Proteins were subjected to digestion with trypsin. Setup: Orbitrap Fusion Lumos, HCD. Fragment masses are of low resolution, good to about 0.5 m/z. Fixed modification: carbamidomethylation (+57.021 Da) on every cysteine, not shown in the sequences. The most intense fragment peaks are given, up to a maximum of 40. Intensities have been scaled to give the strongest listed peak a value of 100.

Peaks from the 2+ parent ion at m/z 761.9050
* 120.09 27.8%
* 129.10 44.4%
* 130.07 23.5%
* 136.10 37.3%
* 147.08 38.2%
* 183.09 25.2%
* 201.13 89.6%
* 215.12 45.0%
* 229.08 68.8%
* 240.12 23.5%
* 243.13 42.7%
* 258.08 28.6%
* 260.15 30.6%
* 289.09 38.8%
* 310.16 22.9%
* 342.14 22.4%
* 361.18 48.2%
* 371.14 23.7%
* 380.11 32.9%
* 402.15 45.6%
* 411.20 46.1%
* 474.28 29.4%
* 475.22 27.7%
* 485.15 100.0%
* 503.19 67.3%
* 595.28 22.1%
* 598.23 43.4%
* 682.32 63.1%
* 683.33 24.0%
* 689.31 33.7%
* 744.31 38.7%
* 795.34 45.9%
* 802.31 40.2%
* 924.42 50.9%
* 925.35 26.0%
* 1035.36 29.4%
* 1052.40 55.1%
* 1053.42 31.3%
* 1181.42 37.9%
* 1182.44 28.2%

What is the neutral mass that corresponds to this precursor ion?
The value is 1521.795 Da, the product of (m/z − 1.00728) and 2.

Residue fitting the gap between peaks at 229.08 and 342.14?
The step is 113.06; leucine or isoleucine (L/I) has residue mass 113.08 and matches it.

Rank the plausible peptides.
  EVLEQEISAITYK: 99%

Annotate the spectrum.
129.10: y1-H2O; 136.10: imm. Y; 147.08: y1; 201.13: a2; 229.08: b2; 310.16: y2; 342.14: b3; 411.20: y3; 595.28: y5; 682.32: y6; 683.33: y6 isotope; 795.34: y7; 924.42: y8; 925.35: y8 isotope; 1052.40: y9; 1053.42: y9 isotope; 1181.42: y10; 1182.44: y10 isotope